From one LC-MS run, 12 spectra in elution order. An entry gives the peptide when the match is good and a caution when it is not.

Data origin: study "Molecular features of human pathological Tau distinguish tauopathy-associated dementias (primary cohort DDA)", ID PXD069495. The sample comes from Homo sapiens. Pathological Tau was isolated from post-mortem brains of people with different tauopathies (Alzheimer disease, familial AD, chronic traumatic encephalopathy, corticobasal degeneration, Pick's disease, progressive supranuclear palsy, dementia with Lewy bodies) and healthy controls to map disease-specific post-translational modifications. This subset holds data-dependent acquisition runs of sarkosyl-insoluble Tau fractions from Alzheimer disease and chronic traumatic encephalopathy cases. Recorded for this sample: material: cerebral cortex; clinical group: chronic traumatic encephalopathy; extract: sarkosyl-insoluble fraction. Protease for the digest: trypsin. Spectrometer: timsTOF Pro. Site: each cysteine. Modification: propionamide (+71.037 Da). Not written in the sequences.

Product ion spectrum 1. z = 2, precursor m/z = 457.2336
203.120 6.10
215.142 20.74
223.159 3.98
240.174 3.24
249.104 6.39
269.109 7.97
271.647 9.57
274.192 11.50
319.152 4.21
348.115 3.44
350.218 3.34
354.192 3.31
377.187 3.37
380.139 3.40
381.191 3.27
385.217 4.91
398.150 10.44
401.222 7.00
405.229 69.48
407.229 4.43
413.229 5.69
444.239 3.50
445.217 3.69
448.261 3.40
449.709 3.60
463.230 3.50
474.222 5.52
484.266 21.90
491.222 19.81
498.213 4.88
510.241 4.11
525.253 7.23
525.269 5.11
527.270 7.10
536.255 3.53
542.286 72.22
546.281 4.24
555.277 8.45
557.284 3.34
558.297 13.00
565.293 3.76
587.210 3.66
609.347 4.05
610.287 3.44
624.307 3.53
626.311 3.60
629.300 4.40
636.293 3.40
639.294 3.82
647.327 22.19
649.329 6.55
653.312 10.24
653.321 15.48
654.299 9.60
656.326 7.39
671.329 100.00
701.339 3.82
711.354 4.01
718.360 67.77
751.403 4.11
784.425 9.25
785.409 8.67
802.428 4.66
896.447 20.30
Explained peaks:
  215.142 a(2)
  269.109 int HM
  271.647 y(4)++
  274.192 y(2)
  380.139 int EHM-H2O
  398.150 int EHM
  405.229 y(3)
  491.222 b(4)-H2O
  525.253 y(4)-NH3
  542.286 y(4)
  653.321 y(5)-H2O
  654.299 y(5)-NH3
  671.329 y(5)
  784.425 y(6)
Best hit: ELEHMVR [85%]
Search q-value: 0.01
Protein match: D-aminoacyl-tRNA deacylase 1 (DTD1, Q8TEA8)

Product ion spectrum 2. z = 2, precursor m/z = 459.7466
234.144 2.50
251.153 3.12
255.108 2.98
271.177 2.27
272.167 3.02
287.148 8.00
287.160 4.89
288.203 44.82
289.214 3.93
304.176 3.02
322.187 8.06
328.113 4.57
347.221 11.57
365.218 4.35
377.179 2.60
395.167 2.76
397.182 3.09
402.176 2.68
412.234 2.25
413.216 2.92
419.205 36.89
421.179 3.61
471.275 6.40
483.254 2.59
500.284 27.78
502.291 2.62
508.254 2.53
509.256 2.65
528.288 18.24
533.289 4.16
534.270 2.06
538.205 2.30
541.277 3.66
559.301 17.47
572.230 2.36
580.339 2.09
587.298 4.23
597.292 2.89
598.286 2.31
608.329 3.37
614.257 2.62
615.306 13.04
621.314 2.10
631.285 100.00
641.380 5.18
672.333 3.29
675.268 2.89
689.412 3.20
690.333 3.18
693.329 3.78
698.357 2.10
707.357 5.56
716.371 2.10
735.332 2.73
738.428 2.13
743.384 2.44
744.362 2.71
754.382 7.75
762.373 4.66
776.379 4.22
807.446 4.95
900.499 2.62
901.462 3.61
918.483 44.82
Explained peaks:
  271.177 y(2)-NH3
  287.148 b(2)-NH3
  288.203 y(2)
  304.176 b(2)
  328.113 int DPD
  402.176 b(3)-NH3
  419.205 b(3)
  483.254 y(4)-NH3
  500.284 y(4)
  597.292 y(5)-H2O
  598.286 y(5)-NH3
  614.257 b(5)-NH3
  615.306 y(5)
  631.285 b(5)
  716.371 a(6)
  744.362 b(6)
  754.382 y(6)-NH3
  918.483 p
Best hit: FRDPDLR [60%]

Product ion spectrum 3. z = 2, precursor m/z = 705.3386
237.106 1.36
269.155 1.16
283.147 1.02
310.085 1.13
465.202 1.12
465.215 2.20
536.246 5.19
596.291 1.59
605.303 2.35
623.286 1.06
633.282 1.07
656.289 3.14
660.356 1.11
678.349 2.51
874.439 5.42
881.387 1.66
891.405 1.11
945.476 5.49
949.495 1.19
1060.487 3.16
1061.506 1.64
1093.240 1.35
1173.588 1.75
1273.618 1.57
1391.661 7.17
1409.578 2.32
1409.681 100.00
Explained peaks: none
Best hit: unidentified

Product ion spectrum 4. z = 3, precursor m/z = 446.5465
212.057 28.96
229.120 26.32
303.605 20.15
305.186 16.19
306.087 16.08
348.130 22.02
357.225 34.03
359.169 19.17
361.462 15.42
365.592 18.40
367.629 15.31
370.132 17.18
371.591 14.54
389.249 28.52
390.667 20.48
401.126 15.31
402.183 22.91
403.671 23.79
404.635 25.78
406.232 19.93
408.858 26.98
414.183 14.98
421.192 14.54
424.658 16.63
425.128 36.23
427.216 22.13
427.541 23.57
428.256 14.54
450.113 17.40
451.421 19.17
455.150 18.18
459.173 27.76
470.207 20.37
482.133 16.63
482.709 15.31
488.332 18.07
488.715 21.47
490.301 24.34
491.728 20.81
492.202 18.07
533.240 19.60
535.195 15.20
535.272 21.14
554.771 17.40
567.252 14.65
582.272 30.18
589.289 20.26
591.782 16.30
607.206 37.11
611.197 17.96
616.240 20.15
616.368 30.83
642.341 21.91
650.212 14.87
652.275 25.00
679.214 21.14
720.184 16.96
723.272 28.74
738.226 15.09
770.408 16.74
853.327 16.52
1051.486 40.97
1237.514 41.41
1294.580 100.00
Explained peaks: none
Best hit: unidentified

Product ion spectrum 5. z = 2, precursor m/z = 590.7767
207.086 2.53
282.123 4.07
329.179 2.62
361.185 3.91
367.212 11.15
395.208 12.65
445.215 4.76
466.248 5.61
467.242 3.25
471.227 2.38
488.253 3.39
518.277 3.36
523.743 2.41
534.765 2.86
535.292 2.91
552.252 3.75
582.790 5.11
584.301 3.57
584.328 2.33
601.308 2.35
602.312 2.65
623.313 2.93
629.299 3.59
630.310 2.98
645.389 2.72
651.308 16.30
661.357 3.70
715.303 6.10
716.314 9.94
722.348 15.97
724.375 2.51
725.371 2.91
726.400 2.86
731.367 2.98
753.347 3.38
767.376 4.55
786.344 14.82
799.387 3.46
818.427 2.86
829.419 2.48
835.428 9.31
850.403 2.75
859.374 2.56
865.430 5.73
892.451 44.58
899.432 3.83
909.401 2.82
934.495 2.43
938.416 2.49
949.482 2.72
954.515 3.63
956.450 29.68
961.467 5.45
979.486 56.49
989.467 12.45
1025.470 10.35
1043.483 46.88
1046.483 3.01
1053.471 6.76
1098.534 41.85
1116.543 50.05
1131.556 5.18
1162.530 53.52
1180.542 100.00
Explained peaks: none
Best hit: unknown

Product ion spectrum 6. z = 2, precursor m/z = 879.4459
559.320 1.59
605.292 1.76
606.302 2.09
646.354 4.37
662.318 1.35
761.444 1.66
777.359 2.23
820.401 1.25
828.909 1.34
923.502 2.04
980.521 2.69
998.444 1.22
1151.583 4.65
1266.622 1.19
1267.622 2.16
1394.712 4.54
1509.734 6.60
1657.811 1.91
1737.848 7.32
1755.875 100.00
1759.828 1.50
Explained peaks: none
Best hit: unassigned

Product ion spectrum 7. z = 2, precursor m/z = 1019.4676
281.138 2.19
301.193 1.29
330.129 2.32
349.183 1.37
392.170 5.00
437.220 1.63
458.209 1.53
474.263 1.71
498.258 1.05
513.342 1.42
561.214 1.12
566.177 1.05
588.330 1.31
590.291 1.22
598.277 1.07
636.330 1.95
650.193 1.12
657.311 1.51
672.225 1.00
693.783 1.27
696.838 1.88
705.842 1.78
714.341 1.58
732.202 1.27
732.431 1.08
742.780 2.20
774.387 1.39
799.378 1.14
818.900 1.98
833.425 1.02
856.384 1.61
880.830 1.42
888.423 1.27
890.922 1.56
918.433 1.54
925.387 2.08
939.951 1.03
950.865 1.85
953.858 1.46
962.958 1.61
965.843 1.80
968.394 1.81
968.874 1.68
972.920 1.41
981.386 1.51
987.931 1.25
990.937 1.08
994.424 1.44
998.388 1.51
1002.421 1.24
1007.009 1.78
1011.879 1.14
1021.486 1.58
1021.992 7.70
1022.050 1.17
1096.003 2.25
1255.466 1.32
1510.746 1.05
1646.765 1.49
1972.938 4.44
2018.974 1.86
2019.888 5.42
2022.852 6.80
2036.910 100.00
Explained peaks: none
Best hit: no confident match

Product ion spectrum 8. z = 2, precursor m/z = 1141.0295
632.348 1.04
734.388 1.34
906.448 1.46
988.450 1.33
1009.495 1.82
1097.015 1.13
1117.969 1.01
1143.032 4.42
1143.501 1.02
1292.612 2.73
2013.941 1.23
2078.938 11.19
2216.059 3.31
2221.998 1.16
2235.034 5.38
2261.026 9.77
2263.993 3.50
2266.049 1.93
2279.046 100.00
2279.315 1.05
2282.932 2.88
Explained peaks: none
Best hit: no peptide assigned

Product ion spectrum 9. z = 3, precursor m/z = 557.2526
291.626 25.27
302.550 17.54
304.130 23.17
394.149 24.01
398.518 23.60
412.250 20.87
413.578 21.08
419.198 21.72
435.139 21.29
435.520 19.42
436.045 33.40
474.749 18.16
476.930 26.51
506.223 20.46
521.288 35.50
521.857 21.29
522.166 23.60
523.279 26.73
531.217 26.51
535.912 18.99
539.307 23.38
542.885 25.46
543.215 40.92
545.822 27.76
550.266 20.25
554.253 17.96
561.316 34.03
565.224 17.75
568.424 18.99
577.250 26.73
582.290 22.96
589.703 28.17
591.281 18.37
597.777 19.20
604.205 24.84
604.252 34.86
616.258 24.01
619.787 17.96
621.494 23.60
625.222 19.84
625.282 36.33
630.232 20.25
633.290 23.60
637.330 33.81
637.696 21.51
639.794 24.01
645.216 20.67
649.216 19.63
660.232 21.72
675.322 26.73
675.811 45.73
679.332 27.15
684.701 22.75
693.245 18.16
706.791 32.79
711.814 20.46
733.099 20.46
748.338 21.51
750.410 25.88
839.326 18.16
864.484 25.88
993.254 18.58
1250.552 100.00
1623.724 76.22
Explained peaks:
  637.330 y(5)
  693.245 b(6)
  750.410 y(6)
Best hit: FEDDGELNLVYENL [55%]

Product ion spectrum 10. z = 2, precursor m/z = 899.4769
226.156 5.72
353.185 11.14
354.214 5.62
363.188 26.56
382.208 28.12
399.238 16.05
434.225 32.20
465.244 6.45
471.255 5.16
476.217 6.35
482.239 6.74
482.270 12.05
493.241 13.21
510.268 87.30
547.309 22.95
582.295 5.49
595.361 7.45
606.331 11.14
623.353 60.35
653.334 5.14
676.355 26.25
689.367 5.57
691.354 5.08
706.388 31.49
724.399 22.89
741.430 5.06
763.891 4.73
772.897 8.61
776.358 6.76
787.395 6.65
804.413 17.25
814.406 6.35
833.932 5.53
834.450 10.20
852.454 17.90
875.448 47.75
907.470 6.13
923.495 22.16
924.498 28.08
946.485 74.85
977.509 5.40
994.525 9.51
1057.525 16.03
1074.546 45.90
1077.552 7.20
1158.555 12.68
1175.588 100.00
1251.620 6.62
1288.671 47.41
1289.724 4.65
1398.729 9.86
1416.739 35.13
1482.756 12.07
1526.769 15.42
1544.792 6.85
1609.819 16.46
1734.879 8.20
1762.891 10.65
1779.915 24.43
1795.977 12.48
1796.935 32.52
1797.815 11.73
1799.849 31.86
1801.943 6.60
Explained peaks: none
Best hit: none found

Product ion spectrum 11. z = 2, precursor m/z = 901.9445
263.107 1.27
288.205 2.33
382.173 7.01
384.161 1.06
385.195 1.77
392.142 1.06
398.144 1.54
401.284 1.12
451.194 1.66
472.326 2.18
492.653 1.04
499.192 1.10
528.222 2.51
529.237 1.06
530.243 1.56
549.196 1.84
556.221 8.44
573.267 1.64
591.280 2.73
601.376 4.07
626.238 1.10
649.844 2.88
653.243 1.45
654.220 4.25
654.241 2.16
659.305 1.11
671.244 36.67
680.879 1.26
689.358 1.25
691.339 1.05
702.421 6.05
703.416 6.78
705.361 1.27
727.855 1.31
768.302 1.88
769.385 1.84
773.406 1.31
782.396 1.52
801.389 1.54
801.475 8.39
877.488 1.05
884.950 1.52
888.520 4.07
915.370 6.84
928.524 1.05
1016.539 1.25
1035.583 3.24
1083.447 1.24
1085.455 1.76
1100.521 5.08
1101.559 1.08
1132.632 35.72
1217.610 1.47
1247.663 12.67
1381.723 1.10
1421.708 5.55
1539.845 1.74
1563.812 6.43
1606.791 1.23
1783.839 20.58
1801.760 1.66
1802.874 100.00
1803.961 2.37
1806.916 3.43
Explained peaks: none
Best hit: unknown

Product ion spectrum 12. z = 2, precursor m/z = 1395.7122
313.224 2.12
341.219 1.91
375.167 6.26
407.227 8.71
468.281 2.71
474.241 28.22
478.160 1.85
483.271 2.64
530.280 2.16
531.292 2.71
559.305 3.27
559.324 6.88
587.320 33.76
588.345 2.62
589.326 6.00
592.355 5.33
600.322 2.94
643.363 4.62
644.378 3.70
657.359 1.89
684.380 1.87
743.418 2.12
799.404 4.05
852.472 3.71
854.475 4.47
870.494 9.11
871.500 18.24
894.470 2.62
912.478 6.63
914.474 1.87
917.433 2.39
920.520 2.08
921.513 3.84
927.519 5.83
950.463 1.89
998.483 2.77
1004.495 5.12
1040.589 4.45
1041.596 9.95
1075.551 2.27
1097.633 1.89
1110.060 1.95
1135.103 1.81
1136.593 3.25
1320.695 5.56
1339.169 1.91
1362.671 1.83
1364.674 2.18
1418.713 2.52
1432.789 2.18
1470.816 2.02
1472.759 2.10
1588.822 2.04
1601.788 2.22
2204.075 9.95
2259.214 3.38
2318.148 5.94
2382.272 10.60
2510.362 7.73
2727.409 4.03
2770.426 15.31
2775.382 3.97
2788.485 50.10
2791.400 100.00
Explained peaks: none
Best hit: unknown